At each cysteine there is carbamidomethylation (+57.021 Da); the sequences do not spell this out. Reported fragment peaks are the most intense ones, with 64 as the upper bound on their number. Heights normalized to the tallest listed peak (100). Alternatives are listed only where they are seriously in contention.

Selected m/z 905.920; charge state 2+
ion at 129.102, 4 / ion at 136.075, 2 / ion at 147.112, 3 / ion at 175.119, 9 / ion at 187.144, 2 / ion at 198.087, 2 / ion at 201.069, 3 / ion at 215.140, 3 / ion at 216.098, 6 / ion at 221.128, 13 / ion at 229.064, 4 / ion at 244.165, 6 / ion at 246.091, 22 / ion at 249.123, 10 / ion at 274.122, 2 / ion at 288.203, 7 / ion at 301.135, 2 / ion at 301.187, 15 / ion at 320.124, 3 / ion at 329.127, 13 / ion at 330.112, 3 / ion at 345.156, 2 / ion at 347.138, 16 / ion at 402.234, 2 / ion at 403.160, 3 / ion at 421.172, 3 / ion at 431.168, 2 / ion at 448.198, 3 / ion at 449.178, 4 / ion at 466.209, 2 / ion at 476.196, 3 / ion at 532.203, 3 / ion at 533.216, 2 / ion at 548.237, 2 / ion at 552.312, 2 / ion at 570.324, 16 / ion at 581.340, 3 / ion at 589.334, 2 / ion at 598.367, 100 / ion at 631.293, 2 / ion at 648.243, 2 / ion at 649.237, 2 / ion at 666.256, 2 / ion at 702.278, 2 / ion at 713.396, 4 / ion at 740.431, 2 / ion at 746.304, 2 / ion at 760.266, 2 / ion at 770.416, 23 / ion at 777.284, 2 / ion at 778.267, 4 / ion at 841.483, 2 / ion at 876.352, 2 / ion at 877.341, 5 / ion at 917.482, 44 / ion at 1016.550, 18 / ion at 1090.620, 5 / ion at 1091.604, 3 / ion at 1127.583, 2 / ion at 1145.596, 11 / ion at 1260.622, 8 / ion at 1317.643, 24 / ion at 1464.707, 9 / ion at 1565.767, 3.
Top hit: MNTFGDEVFGDPNVLR (strong, 90%)
Modifications: none
Molecular formula: C79H119N21O26S
Explained intensity: 78%
Cleavages seen: 12 of 15
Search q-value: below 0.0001
Protein match: Laminin subunit gamma-1 (NEMVEDRAFT_v1g119462, A7SIF3)
Residues: 234-249
Species: Nematostella vectensis
Precursor neutral mass: 1809.825 Da
Annotated peaks: 175.119: y1, 198.087: NT-H2O internal, 216.098: NT internal, 221.128: TF-CO internal, 229.064: b2-NH3, 246.091: b2, 249.123: TF internal, 288.203: y2, 320.124: FGD internal, 329.127: b3-H2O, 330.112: b3-NH3, 347.138: b3, 421.172: TFGD internal, 476.196: b4-H2O, 533.216: b5-H2O, 581.340: y5-NH3, 598.367: y5, 648.243: b6-H2O, 666.256: b6, 713.396: y6, 770.416: y7, 777.284: b7-H2O, 778.267: b7-NH3, 876.352: b8-H2O, 877.341: b8-NH3, 917.482: y8, 1016.550: y9, 1127.583: y10-H2O, 1145.596: y10, 1260.622: y11, 1317.643: y12, 1464.707: y13, 1565.767: y14

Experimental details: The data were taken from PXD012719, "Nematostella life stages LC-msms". Species: Nematostella vectensis. Proteins were proteolysed with trypsin. Instrument: Q Exactive, HCD.